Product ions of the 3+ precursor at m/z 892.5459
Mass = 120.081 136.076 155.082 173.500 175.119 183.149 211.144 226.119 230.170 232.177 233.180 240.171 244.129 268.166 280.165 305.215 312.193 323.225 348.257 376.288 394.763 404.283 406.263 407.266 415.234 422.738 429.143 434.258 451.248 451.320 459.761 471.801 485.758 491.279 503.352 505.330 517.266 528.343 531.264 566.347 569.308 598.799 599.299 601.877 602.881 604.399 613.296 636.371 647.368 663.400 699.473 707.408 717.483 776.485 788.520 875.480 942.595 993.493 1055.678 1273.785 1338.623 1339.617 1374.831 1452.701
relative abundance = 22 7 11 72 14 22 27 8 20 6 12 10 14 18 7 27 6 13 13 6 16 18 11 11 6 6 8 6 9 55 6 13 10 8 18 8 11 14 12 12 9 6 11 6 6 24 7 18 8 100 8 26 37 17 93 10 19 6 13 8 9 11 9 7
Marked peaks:
120.081  immonium F
155.082  internal PG
183.149  internal PL-CO
211.144  internal PL
226.119  internal APG
268.166  internal PGL
305.215  intact tag
312.193  internal TPL
376.288  a1
404.283  b1
415.234  internal PGLF
451.320  y1
503.352  b2
566.347  y2
602.881  y8 2+
604.399  b3
663.400  y3
699.473  b4-H2O
717.483  b4
776.485  y4
788.520  b5
942.595  b7
1055.678  b8
1273.785  b10
1374.831  b11
Interpretation: (tmtpro)-VVTIAPGLFATPLLTTLPDK(tmtpro)
P(correct): 99%
Other possibilities: none found
Formula: C114[13C]14H213N23[15N]4O33 | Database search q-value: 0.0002 | Protein match: 3-hydroxyacyl-CoA dehydrogenase type-2 (Hsd17b10, O70351) | Location: 193-212 | Taxon: Rattus norvegicus | Precursor neutral mass: 2674.616 Da

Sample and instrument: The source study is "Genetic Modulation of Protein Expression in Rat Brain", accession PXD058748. The sample derives from Rattus norvegicus. Experimental condition: material: whole brain. The proteins had been digested by trypsin. Mass spectrometer: Orbitrap Fusion. Fragmentation method: HCD.